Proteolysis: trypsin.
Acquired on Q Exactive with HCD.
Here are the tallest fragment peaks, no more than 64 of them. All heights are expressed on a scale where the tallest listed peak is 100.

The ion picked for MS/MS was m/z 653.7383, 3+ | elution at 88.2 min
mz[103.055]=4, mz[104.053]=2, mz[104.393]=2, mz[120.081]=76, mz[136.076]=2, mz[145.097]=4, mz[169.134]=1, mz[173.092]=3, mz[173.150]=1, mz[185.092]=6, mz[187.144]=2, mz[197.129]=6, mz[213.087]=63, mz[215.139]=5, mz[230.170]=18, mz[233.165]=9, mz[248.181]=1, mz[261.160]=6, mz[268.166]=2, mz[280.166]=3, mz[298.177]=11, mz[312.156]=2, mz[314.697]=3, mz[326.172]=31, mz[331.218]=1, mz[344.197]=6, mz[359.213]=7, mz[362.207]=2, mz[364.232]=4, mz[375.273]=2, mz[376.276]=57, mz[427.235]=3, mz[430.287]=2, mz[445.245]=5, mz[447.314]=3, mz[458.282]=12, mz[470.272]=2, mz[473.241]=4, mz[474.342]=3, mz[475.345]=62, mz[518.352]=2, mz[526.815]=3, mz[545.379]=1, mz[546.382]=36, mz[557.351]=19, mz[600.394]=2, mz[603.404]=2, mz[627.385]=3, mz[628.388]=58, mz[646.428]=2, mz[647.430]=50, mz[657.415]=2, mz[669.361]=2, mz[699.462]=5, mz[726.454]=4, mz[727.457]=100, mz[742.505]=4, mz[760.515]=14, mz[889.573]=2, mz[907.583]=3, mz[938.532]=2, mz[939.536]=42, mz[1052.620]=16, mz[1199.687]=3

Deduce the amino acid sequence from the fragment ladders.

Converting the precursor at m/z 653.7383 (3+) to neutral mass gives 1958.193 Da.

y ions: C-terminus first, starting mass water plus a proton (19.018):
y1 376.276: +357.258 = K(+229.16)
y2 475.345: +99.069 = V
y3 546.382: +71.037 = A
y4 647.430: +101.048 = T
y5 760.515: +113.085 = L/I
y6 907.583: +147.068 = F
Taking the last y ion from MH+ leaves 1051.62 = an open gap

The b series goes from the N-terminus, and its starting value is a proton (1.007):
b1 359.213: +358.206 = E with the terminal +229.16
b2 458.282: +99.069 = V
b3 557.351: +99.069 = V
b4 628.388: +71.037 = A
b5 727.457: +99.069 = V
b7 939.536: +212.079 = perhaps D + P (order unknown)
b8 1052.620: +113.084 = L/I
b9 1199.687: +147.067 = F

Result: (tmt)-EVVAV{212.079}LFLTAVK(tmt), incomplete where a mass is shown. Mass does not tell L from I, so L stands for either.

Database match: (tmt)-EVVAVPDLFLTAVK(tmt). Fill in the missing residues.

Gap 212.079 -> PD (212.080)
Total: 1958.186 Da calculated, 1958.193 Da from the precursor.

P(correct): 99%
Peaks accounted for: imm(F) 120.081; int TA-CO 145.097; int VP-CO 169.134; int TA 173.092; int PD-CO 185.092; int LT-CO 187.144; int VP 197.129; int PD 213.087; int LT 215.139; cleaved tag 230.170; int LF-CO 233.165; int LF 261.160; int AVP 268.166; int VPD 312.156; int PDL 326.172; a1+ 331.218; int FLT-H2O 344.197; b1+ 359.213; int FLT 362.207; y1+ 376.276; a2+ 430.287; b2+ 458.282; int PDLF 473.241; y2+ 475.345; y3+ 546.382; b3+ 557.351; a4+ 600.394; b4+ 628.388; y4+ 647.430; a5+ 699.462; b5+ 727.457; y5-H2O+ 742.505; y5+ 760.515; y6-H2O+ 889.573; y6+ 907.583; b7+ 939.536; b8+ 1052.620; b9+ 1199.687